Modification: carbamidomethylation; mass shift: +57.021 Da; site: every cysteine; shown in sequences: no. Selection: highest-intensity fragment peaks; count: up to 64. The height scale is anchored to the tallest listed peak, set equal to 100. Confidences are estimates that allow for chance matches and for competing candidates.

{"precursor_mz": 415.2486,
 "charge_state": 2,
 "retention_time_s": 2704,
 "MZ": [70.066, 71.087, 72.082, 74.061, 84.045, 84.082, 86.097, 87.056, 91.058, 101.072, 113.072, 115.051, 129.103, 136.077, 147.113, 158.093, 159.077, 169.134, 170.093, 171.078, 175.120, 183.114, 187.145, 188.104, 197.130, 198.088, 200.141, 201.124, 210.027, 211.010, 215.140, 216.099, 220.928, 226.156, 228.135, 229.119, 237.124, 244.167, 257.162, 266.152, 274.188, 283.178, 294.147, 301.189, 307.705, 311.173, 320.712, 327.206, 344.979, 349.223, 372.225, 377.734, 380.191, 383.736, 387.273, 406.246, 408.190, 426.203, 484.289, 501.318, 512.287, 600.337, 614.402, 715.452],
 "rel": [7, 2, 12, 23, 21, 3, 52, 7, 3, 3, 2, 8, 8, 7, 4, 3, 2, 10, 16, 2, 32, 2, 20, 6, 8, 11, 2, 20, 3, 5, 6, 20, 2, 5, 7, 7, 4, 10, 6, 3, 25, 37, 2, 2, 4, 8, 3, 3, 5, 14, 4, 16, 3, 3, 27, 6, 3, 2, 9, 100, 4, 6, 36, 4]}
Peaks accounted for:
y1 +R: 175.120
y2 +V: 274.188
y3 +I: 387.273
y4 +N: 501.318
y5 +L: 614.402
y5++: 307.705
y6 +T: 715.452
b2 +GG: 115.051
b3 +T: 216.099
y1-NH3: 158.093
y2-NH3: 257.162
y4-NH3: 484.289
y6-H2O++: 349.223
y7-H2O++: 377.734
b3-H2O: 198.088
b4-H2O: 311.173
b5-NH3: 426.203
a2: 87.056
a3: 188.104
precursor-H2O++: 406.246
int(GT): 159.077
int(TL-CO): 187.145
int(TL-H2O): 197.130
int(LN-CO): 200.141
int(TL): 215.140
int(LN): 228.135
int(NIV): 327.206
imm V: 72.082
imm T: 74.061
imm L/I: 86.097
Peptide candidates:
- GGTLNIVR (very high)
Molecular formula: C35H64N12O11 | Error: +1.1 ppm | Cleavages seen: 6 of 7 | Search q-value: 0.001

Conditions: The protease here was trypsin. The mass spectrometer used for acquisition was Q Exactive.